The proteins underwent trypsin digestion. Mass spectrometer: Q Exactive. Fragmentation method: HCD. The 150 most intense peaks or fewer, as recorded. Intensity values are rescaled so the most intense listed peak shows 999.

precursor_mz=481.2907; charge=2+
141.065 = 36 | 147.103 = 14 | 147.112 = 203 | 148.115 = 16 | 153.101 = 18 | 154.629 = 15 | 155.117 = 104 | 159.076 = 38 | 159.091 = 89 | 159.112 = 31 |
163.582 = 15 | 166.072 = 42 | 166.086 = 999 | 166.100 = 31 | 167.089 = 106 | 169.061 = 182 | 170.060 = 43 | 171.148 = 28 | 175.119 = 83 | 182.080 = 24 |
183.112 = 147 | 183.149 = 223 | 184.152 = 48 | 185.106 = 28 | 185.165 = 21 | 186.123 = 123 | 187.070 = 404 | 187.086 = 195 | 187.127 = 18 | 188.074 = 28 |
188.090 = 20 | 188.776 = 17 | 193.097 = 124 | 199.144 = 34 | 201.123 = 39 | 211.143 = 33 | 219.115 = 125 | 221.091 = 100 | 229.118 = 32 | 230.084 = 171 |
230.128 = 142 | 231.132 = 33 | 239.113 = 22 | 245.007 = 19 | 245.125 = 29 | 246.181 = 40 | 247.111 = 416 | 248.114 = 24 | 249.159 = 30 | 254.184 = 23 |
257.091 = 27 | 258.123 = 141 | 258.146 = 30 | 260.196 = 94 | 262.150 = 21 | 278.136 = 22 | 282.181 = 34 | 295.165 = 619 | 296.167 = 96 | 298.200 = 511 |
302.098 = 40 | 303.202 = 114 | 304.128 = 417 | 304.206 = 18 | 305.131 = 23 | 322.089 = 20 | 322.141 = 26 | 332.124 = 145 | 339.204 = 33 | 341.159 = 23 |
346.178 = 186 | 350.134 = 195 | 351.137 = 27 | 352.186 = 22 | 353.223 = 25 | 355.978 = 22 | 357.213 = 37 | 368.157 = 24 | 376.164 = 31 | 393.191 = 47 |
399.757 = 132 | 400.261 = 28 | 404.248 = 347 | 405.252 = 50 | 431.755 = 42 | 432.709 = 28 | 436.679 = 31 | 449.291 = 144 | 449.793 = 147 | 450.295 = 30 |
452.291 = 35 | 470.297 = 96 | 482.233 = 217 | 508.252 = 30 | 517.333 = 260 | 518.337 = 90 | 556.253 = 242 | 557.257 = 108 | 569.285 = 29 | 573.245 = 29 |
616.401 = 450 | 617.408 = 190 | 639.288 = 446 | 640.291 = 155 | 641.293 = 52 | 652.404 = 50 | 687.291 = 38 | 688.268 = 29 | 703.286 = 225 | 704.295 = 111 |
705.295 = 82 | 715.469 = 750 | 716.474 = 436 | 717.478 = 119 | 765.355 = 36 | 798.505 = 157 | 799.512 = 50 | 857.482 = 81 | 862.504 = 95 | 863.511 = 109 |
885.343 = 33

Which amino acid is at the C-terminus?
That is lysine (K).

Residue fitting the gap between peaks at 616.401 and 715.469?
Subtraction gives 99.068, which matches the residue mass of valine (V) (99.068).

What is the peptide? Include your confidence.
VM[+15.9949]VVITGVK [almost certain, 99%]

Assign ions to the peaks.
  147.112 y1
  148.115 y1 iso1
  183.112 b2-CH4SO
  219.115 a2
  246.181 y2
  247.111 b2
  248.114 b2 iso1
  258.146 int. TGV
  282.181 b3-CH4SO
  303.202 y3
  304.206 y3 iso1
  346.178 b3
  399.757 y8-CH4SO++
  400.261 y8-CH4SO++ iso1
  404.248 y4
  405.252 y4 iso1
  431.755 y8++
  449.291 precursor-CH4SO++
  449.793 precursor-CH4SO++ iso1
  450.295 precursor-CH4SO++ iso2
  517.333 y5
  518.337 y5 iso1
  616.401 y6
  617.408 y6 iso1
  652.404 b7-CH4SO
  715.469 y7
  716.474 y7 iso1
  717.478 y7 iso2
  798.505 y8-CH4SO
  799.512 y8-CH4SO iso1
  862.504 y8

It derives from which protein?
Cell division protein FtsZ (ftsZ, R9T8K3, Methanomassiliicoccus intestinalis), residues 344 to 352.

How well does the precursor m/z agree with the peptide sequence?
A theoretical m/z of 481.2912 puts the error at -1.0 ppm.

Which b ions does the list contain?
b2 and b3.

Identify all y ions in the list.
y1, y2, y3, y4, y5, y6, y7 and y8.